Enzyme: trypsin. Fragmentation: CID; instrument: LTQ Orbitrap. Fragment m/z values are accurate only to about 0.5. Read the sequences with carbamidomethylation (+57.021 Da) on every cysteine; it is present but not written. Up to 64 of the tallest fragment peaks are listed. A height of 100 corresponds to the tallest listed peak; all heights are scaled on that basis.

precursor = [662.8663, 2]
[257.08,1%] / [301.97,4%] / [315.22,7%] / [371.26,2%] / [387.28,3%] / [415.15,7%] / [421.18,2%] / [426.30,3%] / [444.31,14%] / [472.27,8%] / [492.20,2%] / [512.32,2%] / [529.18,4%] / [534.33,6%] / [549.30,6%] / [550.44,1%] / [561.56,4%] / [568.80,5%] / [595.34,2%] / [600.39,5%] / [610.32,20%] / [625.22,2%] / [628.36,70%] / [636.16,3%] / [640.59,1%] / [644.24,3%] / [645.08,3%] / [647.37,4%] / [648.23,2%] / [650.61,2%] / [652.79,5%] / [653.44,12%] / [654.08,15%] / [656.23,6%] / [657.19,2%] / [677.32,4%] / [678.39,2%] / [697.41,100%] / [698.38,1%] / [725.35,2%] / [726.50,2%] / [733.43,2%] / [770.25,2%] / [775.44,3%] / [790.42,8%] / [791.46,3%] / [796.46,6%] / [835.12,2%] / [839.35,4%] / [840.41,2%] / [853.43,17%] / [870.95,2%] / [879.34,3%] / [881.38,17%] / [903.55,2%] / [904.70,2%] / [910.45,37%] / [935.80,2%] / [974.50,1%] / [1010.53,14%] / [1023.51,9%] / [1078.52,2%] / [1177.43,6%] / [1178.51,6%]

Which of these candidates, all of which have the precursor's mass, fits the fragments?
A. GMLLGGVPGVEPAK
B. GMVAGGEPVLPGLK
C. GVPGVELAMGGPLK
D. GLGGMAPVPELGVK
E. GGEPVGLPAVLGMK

It's A: GMLLGGVPGVEPAK. Ion matches (b and y): 19 for A, 3 for B, 2 for C, 3 for D and 3 for E.

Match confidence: 0.99
Ion assignments: b3 = 301.97, y3 = 315.22, a4 = 387.28, b4 = 415.15, y4-H2O = 426.30, y4 or a5 = 444.31, b5 = 472.27, b6 = 529.18, y12++ = 568.80, b7-H2O = 610.32, b7 = 628.36, prec-H2O++ = 654.08, y7 = 697.41, y7 M+1 = 698.38, y8 = 796.46, y9 = 853.43, b10 = 881.38, y10 = 910.45, b11 = 1010.53, y11 = 1023.51